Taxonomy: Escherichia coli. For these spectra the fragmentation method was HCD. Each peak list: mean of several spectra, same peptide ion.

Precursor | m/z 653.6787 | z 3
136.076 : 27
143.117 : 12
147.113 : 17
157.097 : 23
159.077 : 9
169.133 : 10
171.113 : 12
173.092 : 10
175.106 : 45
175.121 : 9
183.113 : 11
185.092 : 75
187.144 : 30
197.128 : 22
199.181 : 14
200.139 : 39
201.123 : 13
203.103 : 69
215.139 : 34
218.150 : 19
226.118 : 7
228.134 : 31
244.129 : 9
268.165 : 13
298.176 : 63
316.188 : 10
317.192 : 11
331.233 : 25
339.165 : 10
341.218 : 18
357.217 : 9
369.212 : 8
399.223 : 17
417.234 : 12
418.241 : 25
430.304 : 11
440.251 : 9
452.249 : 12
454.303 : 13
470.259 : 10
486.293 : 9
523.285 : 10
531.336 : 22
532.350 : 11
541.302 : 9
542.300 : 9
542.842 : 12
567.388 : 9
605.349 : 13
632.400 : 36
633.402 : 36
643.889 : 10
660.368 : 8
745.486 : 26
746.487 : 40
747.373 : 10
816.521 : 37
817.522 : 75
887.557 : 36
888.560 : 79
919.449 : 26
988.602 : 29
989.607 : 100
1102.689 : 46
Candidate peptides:
#1 NIILLIGDGMGDSEITAAR (probable, 90%)
Modifications: none | Monoisotopic mass: 1958.0143 Da | Bond coverage: 9 of 18 | Protein: Alkaline phosphatase (phoA, P00634) | Location: 66-84 | Taxon: Escherichia coli | Order not shown by the fragments: N1-I2, I6-M10, G11-S13, E14-I15
Explained peaks: 175.12: y1, 200.14: a2, 228.13: b2, 317.19: y3, 341.22: b3, 418.24: y4, 454.30: b4, 567.39: b5, 660.37: y6, 919.45: y9